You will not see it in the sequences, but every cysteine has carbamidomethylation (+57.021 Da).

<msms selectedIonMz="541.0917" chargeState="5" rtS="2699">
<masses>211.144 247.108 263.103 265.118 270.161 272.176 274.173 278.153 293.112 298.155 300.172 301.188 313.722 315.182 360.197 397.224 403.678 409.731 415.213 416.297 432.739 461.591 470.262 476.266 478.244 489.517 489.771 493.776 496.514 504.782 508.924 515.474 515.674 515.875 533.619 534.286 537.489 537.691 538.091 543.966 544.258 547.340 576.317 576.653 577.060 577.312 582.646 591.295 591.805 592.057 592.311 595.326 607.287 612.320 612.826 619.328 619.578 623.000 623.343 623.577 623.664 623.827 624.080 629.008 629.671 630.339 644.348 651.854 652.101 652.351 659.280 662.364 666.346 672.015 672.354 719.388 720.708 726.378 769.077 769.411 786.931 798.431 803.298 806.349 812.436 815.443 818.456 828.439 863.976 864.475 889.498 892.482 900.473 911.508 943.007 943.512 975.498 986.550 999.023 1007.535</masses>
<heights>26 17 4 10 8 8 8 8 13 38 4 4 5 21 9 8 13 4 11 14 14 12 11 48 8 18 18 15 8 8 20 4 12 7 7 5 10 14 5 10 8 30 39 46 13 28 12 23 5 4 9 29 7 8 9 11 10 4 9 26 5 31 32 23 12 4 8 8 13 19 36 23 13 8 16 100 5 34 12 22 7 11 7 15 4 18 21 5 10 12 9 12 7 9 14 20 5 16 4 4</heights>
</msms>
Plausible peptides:
1) PIWKYETGPGGTSRGKPAVGDMLRK, firm
Calculated mass: 2700.4170 Da
Precursor error: +1.9 ppm
Share of listed intensity explained: 47%
Source protein: FMR1-interacting protein NUFIP2 (NUFIP2, Q7Z417)
Residues: 278-302
Taxon: Homo sapiens
Residues the ladder does not order: P1-I2, G11-K16, L23-K25
Assigned peaks:
211.14,b2
274.17,y4++
360.20,y6++
397.22,b3
409.73,y7++
416.30,y3
478.24,int WKY
493.78,y9++
537.49,parent-H2O^5
537.69,parent-NH3^5
543.97,y16+++
547.34,y4
576.32,y17+++
576.65,y17+++ M+1
595.33,y18+++
607.29,int WKYE
629.01,y19+++
644.35,y5-H2O
662.36,y5
672.02,y20+++
672.35,y20+++ M+1
719.39,y6
726.38,y21+++
769.08,y22+++
769.41,y22+++ M+1
786.93,y15++
815.44,y16++
818.46,y7
863.98,y17++
864.48,y17++ M+1
889.50,y8
892.48,y18++
900.47,b7-H2O
943.01,y19++
943.51,y19++ M+1
975.50,b8
986.55,y9
999.02,y20-NH3++
1007.54,y20++

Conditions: In terms of species, the sample is from Homo sapiens. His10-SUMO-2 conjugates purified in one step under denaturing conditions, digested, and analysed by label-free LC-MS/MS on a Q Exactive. Recorded for this sample: strain: U2OS; treatment: untreated; time: 0 h; extract: His10-SUMO-2 conjugate purification (denaturing). Proteolytic enzyme: trypsin. The data were collected using HCD fragmentation.